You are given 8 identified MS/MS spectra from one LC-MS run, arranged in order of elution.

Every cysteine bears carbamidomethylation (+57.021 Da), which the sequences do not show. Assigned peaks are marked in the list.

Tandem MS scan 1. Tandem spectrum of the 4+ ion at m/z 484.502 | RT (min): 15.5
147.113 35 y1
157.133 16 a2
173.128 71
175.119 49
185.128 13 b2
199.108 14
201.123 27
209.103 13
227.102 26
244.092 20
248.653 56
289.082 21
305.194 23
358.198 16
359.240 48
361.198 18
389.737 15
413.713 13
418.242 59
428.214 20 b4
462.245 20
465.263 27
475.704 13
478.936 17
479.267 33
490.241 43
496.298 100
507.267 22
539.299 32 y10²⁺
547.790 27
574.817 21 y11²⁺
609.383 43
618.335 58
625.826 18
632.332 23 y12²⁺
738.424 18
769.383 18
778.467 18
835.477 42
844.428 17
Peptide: LANEMLDASENKGTSVKK
Match probability: 90%
Could also be: nothing close
Elemental formula: C80H139N23O30S
Probably co-isolated: RGFEKPEIHAIR/3 at m/z 484.94, with y1 = 175.119, y3 = 359.240, b3 = 361.198, b4 = 490.241, y4 = 496.298, y5 = 609.383, b5 = 618.335, y6 = 738.424, y7 = 835.477, b7 = 844.428

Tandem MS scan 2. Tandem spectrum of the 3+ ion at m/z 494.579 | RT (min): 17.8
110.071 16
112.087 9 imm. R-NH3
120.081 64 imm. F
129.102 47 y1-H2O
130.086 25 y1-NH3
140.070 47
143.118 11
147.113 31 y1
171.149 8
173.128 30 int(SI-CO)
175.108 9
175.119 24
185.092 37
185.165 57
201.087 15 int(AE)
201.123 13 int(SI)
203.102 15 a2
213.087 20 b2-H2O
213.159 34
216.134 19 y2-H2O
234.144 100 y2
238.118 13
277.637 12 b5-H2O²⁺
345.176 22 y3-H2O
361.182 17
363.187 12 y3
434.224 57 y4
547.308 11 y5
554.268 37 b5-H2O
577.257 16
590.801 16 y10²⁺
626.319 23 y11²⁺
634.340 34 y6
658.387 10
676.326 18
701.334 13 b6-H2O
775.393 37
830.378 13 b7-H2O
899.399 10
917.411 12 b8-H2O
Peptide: ETANRFESIAESK
Match probability: 99%
Could also be: nothing close
Elemental formula: C62H100N18O24

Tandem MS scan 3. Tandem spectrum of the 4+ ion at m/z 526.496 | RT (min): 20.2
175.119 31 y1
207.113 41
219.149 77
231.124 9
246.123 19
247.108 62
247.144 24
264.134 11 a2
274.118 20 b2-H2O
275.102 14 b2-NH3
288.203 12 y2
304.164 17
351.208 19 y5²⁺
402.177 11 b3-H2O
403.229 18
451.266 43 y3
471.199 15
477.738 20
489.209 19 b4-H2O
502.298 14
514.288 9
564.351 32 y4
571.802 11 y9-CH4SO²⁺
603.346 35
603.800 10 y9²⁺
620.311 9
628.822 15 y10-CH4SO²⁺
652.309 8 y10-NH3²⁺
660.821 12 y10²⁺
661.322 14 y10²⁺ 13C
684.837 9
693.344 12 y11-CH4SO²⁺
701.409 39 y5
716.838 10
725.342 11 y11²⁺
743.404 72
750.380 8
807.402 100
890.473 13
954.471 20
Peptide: QYQSFENDM(ox)DKHIYLR
Match probability: 99%
Could also be: nothing close
Elemental formula: C92H135N25O30S

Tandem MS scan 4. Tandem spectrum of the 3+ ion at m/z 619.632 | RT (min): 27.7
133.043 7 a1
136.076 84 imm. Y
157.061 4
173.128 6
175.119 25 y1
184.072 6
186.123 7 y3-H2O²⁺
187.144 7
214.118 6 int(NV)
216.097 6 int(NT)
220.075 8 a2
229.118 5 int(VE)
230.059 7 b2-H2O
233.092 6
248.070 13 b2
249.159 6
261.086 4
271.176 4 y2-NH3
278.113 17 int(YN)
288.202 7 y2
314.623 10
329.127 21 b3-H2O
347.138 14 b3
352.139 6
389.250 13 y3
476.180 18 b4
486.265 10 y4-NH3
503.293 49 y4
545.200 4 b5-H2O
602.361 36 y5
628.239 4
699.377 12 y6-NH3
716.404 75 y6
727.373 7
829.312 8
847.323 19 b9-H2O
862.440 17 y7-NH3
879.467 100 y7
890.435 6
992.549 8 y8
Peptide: CSVESTGGSIYNVNTIR
Match probability: 99%
Could also be: nothing close
Elemental formula: C76H125N23O29S

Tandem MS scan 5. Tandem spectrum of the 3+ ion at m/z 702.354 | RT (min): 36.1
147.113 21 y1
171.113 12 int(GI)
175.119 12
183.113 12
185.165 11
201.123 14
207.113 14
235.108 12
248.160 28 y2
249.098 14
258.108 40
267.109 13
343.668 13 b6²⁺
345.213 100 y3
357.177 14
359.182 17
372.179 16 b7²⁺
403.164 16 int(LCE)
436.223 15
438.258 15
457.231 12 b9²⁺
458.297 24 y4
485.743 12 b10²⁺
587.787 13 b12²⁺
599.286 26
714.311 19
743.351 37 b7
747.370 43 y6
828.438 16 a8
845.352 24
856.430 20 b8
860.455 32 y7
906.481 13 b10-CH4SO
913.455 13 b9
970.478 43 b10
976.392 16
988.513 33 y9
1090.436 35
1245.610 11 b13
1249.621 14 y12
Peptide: RPEVM(ox)GGIGGFGALCELPTK
Match probability: 99%
Could also be: nothing close
Elemental formula: C91H149N25O28S2

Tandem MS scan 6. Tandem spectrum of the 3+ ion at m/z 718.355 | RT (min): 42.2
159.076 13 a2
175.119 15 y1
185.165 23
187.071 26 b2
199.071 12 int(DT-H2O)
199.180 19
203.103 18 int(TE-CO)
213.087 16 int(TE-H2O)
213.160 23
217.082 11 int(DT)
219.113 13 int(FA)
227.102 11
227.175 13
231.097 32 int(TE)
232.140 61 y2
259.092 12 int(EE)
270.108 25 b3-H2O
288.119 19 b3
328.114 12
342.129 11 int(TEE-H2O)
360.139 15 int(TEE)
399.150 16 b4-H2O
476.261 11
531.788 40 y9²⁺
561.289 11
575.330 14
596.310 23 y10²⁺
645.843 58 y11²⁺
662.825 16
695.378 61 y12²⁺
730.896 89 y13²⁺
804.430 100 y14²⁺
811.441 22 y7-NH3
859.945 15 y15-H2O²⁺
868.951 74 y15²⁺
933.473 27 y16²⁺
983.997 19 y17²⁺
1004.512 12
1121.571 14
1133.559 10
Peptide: ADTEEFAVVESFPTRIEGR
Match probability: 99%
Could also be: nothing close
Elemental formula: C94H145N25O33

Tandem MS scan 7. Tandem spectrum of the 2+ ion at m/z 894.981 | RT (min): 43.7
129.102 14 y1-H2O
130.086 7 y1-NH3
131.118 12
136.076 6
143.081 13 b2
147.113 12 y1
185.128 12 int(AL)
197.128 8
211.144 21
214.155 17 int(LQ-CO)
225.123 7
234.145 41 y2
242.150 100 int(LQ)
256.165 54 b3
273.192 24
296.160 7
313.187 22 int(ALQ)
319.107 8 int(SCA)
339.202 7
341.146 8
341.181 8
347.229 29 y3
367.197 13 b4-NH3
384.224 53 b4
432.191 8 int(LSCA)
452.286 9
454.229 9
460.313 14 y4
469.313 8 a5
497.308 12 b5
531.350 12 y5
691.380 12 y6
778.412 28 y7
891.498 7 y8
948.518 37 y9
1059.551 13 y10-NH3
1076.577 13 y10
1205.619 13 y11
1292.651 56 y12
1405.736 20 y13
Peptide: AALQISEQGLSCALLSK
Match probability: 99%
Could also be: nothing close
Elemental formula: C76H133N21O26S

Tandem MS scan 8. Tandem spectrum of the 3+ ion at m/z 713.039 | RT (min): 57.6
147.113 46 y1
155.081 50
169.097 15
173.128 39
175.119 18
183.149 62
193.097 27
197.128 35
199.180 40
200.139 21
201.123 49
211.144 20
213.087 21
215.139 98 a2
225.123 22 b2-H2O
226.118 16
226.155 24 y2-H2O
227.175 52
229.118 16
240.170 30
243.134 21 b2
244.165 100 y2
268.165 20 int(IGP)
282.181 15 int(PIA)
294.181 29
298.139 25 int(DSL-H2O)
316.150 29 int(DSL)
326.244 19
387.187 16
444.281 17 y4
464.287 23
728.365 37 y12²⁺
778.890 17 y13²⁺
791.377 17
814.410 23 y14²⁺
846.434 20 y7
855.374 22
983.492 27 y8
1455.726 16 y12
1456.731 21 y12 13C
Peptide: EIGPIATPDFLHWTDSLPK
Match probability: 99%
Could also be: nothing close
Elemental formula: C100H149N23O29

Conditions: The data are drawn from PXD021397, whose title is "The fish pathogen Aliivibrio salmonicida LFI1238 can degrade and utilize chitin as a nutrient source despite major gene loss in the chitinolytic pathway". The sample was prepared from Aliivibrio salmonicida LFI1238. Experimental condition: strain: LFI1238; medium: minimal medium with 1% beta-chitin as sole carbon source; time: mid-exponential phase. Digestion protease: trypsin. The peptide ions were fragmented by HCD; the mass spectrometer was Q Exactive.